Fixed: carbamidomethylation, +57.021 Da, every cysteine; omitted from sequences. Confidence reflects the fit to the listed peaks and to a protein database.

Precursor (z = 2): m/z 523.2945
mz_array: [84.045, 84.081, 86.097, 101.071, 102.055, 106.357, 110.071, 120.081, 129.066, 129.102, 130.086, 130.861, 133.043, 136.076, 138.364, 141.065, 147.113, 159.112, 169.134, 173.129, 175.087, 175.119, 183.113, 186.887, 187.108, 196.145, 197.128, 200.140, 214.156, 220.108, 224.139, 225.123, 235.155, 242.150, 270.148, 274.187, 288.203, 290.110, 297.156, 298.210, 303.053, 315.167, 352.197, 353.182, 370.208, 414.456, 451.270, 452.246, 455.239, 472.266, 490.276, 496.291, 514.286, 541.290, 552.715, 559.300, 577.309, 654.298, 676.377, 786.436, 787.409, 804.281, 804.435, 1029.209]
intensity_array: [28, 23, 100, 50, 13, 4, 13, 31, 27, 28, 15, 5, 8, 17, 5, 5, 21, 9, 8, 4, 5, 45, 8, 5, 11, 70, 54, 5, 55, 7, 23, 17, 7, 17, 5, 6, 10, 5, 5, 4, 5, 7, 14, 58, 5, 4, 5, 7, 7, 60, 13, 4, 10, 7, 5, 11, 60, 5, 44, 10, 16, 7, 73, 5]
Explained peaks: 175.119 is y1, 288.203 is y2, 490.276 is y3, 577.309 is y4, 676.377 is y5, 804.435 is y6, 242.150 is b2, 370.208 is b3, 472.266 is y3-H2O, 559.300 is y4-H2O, 787.409 is y6-NH3, 224.139 is b2-H2O, 225.123 is b2-NH3, 352.197 is b3-H2O, 353.182 is b3-NH3, 451.270 is b4-H2O, 452.246 is b4-NH3, 101.071 is a1, 214.156 is a2, 514.286 is p-H2O++, 159.112 is int. VS-CO, 187.108 is int. VS, 297.156 is int. QVS-H2O, 315.167 is int. QVS, 84.045 is immonium Q-NH3, 86.097 is immonium L/I
Plausible peptides:
* QIQVSW(ox)LR (fairly high, 90%)
Modified residues: oxidation on W6; Precursor mass error: +2.7 ppm; Cleavages seen: 6 of 7; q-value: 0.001; Species: Homo sapiens; Measured neutral mass: 1044.574 Da; Stretches of unproven order: Q1-I2

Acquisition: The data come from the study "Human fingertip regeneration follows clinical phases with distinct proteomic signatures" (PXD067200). Organism: Homo sapiens. Recorded for this sample: material: wound fluid; clinical group: fingertip amputation wound; treatment: silicone finger cap. Protease for the digest: trypsin. The instrument used was Q Exactive HF.